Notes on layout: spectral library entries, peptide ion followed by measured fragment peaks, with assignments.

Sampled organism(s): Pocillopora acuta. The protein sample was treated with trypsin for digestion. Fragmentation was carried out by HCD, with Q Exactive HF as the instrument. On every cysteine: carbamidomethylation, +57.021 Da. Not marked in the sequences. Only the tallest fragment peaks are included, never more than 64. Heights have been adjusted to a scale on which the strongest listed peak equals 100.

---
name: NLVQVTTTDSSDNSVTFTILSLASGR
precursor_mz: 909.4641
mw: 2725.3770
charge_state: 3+
mz: [199.108, 200.139, 201.124, 211.145, 227.102, 228.134, 232.140, 270.144, 304.128, 319.174, 327.203, 332.162, 390.209, 455.263, 503.293, 554.332, 590.328, 591.342, 639.309, 650.297, 703.411, 710.346, 768.373, 813.466, 816.497, 826.396, 839.391, 902.433, 911.561, 915.440, 917.548, 939.484, 942.508, 986.466, 1002.516, 1028.533, 1050.514, 1055.594, 1064.612, 1073.494, 1094.569, 1099.568, 1126.637, 1127.625, 1150.552, 1151.556, 1152.578, 1165.661, 1167.680, 1180.703, 1200.612, 1202.536, 1263.631, 1264.690, 1299.588, 1314.665, 1399.722, 1411.694, 1412.722, 1413.720, 1518.803, 1546.802, 1547.791, 1548.767]
intensity: [12, 32, 17, 12, 15, 59, 13, 16, 14, 27, 56, 15, 38, 19, 27, 29, 78, 17, 16, 18, 84, 23, 15, 16, 42, 12, 22, 26, 31, 23, 49, 14, 35, 16, 18, 20, 14, 17, 44, 24, 12, 18, 20, 13, 17, 21, 13, 100, 13, 42, 15, 13, 16, 23, 53, 23, 19, 14, 14, 17, 12, 14, 18, 14]
ann: [null, "a2", "internal VT", null, null, "b2", "y2", null, null, "y3", "b3", null, "y4", "b4", "y5", "b5", "y6", null, null, null, "y7", null, null, null, "y8", null, null, null, null, null, "y9", null, null, null, null, null, null, null, "y10", null, null, null, null, null, null, null, null, "y11", null, null, "y23++", null, null, null, null, null, null, null, null, null, null, null, null, null]
Assignment confidence: 99%

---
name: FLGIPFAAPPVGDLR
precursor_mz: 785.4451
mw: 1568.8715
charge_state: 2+
mz: [110.072, 120.081, 129.102, 130.086, 136.076, 143.118, 147.113, 159.092, 163.111, 171.112, 173.129, 175.119, 183.149, 185.165, 187.144, 199.180, 201.123, 204.134, 211.144, 213.160, 215.139, 217.134, 228.134, 233.165, 243.132, 244.093, 245.129, 261.160, 288.203, 297.119, 304.107, 305.183, 316.166, 318.181, 343.162, 374.136, 387.202, 402.238, 403.273, 459.225, 487.226, 498.264, 558.253, 565.315, 576.260, 678.396, 687.299, 723.403, 753.427, 777.472, 815.342, 824.462, 848.502, 895.506, 910.480, 938.490, 941.514, 944.989, 945.498, 947.579, 1042.574, 1075.606, 1113.650, 1139.622]
intensity: [14, 57, 32, 6, 35, 11, 12, 6, 9, 6, 6, 18, 10, 13, 13, 8, 11, 7, 9, 7, 16, 13, 7, 21, 7, 6, 9, 31, 25, 8, 9, 8, 14, 59, 7, 7, 8, 10, 16, 6, 6, 10, 7, 10, 9, 10, 6, 6, 42, 10, 8, 17, 23, 16, 6, 9, 8, 5, 11, 7, 7, 7, 8, 100]
ann: [null, "imm(F)", null, null, null, "internal LG-CO", null, null, null, "internal LG", null, "y1", "internal IP-CO", null, null, null, null, null, "internal IP", null, null, "internal PF-CO", null, "a2", null, null, "internal PF", "b2", "y2", null, null, null, "internal PFA", "b3", null, null, "internal PFAA", null, null, null, null, null, null, null, null, null, null, null, "y7", null, null, "y8", null, "y9", null, null, null, null, null, null, "y10", null, null, "y11"]
Assignment confidence: 99%